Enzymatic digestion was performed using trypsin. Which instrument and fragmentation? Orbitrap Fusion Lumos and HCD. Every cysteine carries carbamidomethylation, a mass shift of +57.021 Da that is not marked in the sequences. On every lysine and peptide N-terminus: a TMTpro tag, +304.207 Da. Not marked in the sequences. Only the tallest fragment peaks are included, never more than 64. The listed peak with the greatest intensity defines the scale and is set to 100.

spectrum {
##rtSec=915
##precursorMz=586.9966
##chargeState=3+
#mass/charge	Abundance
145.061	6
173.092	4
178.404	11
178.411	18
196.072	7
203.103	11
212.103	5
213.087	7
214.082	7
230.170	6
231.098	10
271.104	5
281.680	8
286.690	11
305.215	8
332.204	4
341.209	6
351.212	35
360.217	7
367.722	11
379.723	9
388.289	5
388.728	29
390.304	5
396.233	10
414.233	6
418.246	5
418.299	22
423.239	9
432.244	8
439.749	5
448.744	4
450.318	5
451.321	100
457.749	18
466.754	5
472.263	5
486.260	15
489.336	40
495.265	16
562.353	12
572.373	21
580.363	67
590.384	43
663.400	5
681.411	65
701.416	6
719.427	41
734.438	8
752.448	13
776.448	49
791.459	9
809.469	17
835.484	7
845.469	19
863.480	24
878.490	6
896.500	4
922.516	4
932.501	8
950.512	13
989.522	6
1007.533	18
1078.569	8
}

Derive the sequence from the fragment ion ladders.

With a charge of 3+, the precursor at m/z 586.9966 amounts to 1757.968 Da as a neutral molecule.

y ladder, starting at 19.018 for water plus a proton, read from the C-terminus:
y1 451.321: +432.303 = K(+304.21)
y2 580.363: +129.042 = E
y3 681.411: +101.048 = T
y4 752.448: +71.037 = A
y5 809.469: +57.021 = G
y6 896.500: +87.031 = S
MH+ - last y ion: 862.48 = a stretch of undetermined residues

b series | from N-terminus | start H+ (1.007):
b1 418.299: +417.292 = L/I with the terminal +304.21
b2 489.336: +71.037 = A
b3 590.384: +101.048 = T
b4 719.427: +129.043 = E
b5 776.448: +57.021 = G
b6 863.480: +87.032 = S
b7 950.512: +87.032 = S
b8 1007.533: +57.021 = G
b9 1078.569: +71.036 = A
The gap from the last b ion to the whole peptide (MH+, less water) is 662.40, which corresponds to a stretch of undetermined residues

The match is LATEGSSGATEK (calculated mass 1757.966 Da). The masses do not tell L from I, so that choice is not read from the ladders.

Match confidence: 99%
Fragment ions: 451.321 y1 +K, 580.363 y2 +E, 681.411 y3 +T, 341.209 y3++, 752.448 y4 +A, 809.469 y5 +G, 896.500 y6 +S, 418.299 b1 +L, 489.336 b2 +A, 590.384 b3 +T, 719.427 b4 +E, 776.448 b5 +G, 863.480 b6 +S, 950.512 b7 +S, 1007.533 b8 +G, 1078.569 b9 +A, 562.353 y2-H2O, 281.680 y2-H2O++, 663.400 y3-H2O, 332.204 y3-H2O++, 734.438 y4-H2O, 367.722 y4-H2O++, 791.459 y5-H2O, 396.233 y5-H2O++, 878.490 y6-H2O, 439.749 y6-H2O++, 572.373 b3-H2O, 701.416 b4-H2O, 845.469 b6-H2O, 932.501 b7-H2O, 989.522 b8-H2O, 390.304 a1, 835.484 a6, 922.516 a7, 145.061 internal GS, 173.092 internal AT, 203.103 internal TE-CO, 213.087 internal TE-H2O, 231.098 internal TE, 305.215 intact tag